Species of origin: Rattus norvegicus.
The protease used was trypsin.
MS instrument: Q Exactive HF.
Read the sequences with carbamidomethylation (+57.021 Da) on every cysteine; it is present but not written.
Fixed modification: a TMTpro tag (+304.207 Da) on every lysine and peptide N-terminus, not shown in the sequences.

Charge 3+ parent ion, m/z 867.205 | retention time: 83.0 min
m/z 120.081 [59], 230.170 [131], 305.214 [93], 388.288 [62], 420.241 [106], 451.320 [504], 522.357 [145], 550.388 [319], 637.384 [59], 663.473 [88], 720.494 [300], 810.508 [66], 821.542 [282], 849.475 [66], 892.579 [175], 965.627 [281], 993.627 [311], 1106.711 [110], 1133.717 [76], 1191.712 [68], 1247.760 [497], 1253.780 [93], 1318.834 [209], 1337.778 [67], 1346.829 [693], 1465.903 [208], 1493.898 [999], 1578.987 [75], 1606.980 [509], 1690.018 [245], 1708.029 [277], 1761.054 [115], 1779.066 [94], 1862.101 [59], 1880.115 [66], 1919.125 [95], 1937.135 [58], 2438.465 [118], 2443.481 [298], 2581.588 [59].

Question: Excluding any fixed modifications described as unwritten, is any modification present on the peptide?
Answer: No, nothing to report.

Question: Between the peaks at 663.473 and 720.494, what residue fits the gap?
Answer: Peak-to-peak difference 57.021; matches glycine (G), residue mass 57.021.

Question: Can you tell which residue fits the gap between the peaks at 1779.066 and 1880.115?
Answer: The step is 101.049; threonine (T) has residue mass 101.048 and matches it.

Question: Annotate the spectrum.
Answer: y1 +K (451.320), y2 +V (550.388), y3 +I (663.473), y4 +G (720.494), y5 +T (821.542), y6 +A (892.579), y7 +T (993.627), y8 +I (1106.711), y9 +F (1253.780), b1 +D (420.241), b3 +IK (965.627), b5 +PA (1133.717), b6 +N (1247.760), b7 +V (1346.829), b8 +F (1493.898), b9 +I (1606.980), b10 +T (1708.029), b11 +A (1779.066), b12 +T (1880.115), b13 +G (1937.135), b10-H2O (1690.018), b11-H2O (1761.054), b12-H2O (1862.101), b13-H2O (1919.125), a7 (1318.834), a8 (1465.903), a9 (1578.987), immonium F (120.081), tag ion (305.214)

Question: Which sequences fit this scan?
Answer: DIKPANVFITATGIVK
Conf.: confident, 99%
Close rivals: none close

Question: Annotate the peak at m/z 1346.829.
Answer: m/z 1346.829 represents b7, namely the first 7 residues (DIKPANV), charge 1+.

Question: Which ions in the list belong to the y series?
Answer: y1, y2, y3, y4, y5, y6, y7, y8 and y9.

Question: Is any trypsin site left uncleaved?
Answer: Missed cleavages: none.

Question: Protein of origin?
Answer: Serine/threonine-protein kinase Nek6 (Nek6, P59895), residues 172 to 187.